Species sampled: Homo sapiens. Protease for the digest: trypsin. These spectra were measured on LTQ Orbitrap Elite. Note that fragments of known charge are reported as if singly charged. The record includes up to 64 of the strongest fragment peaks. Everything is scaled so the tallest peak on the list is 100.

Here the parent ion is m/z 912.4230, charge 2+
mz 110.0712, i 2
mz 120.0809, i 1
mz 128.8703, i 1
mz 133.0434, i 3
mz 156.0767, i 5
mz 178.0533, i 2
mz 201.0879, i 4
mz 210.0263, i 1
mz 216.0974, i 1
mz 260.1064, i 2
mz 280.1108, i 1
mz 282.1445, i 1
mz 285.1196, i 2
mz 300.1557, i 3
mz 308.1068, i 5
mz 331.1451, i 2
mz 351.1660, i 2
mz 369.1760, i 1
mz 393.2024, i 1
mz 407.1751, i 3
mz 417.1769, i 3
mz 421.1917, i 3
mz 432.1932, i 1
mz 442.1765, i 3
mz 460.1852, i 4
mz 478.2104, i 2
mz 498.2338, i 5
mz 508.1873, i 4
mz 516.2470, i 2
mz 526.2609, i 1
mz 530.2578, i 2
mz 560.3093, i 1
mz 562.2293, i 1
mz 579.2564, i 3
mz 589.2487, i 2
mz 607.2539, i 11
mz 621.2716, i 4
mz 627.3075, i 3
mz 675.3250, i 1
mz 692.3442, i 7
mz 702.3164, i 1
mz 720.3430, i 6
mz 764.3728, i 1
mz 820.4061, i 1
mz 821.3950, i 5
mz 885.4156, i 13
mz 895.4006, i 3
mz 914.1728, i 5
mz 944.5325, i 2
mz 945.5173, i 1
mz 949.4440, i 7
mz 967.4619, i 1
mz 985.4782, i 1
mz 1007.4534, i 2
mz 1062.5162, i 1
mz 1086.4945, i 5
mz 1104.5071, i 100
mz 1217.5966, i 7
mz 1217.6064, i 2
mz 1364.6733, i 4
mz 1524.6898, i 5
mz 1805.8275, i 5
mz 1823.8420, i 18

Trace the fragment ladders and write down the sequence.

For the precursor at m/z 912.4230 in charge state 2+, the neutral mass is 1822.831 Da.

y ions: C-terminus first, starting mass water plus a proton (19.018):
y1 156.0767: +137.0589 = H
y2 285.1196: +129.0429 = E
y4 526.2609: +241.1413 = possibly L/I + Q
y5 627.3075: +101.0466 = T
y6 764.3728: +137.0653 = H
y7 821.3950: +57.0222 = G
y9 1007.4534: +186.0584 = possibly A + D, or E + G
y10 1104.5071: +97.0537 = P
y11 1217.5966: +113.0895 = L/I
y12 1364.6733: +147.0767 = F
y13 1524.6898: +160.0165 = C(+57.02)
MH+ exceeds the last y ion by 299.15, corresponding to possibly L/I + W

With a proton (1.007) as the starting point, the b ladder from the N-terminus reads:
b2 201.0879: +200.0806 = possibly A + E
b3 300.1557: +99.0678 = V
b4 460.1852: +160.0295 = C(+57.02)
b5 607.2539: +147.0687 = F
b6 720.3430: +113.0891 = L/I

So far the sequence reads (200.0806 Da)VC[Carbamidomethyl]FLP(186.0584 Da)GHT(241.1413 Da)EH, with masses in place of the unread parts. I and L are not distinguished.

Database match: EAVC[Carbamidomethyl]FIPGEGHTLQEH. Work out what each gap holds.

EA weighs 200.080, for the gap of 200.0806.
GE weighs 186.064, for the gap of 186.0584.
LQ weighs 241.143, for the gap of 241.1413.
The peptide's calculated mass is 1822.831 Da.

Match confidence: high, 99%
Ions assigned:
- 1104.5071: y_10
- 1823.8420: precursor
- 607.2539: b_5
- 1217.5966: y_11
- 692.3442: a_6
- 720.3430: b_6
- 308.1068: internal C[Carbamidomethyl]F
- 1524.6898: y_13
- 1086.4945: y_10-18
- 156.0767: y_1
- 821.3950: y_7
- 1364.6733: y_12
- 460.1852: b_4
- 201.0879: b_2
- 442.1765: b_4-18
- 421.1917: internal C[Carbamidomethyl]FI
- 407.1751: internal VC[Carbamidomethyl]F
- 627.3075: y_5
- 300.1557: b_3
- 133.0434: immonium C(cam)
- 579.2564: a_5
- 1007.4534: y_9
- 478.2104: internal AVC[Carbamidomethyl]F
- 589.2487: b_5-18
- 110.0712: immonium H
- 331.1451: internal AVC[Carbamidomethyl]
- 285.1196: y_2
- 260.1064: internal VC[Carbamidomethyl]
- 764.3728: y_6
- 282.1445: b_3-18
- 280.1108: internal C[Carbamidomethyl]F-28
- 526.2609: y_4
- 432.1932: a_4
- 120.0809: immonium F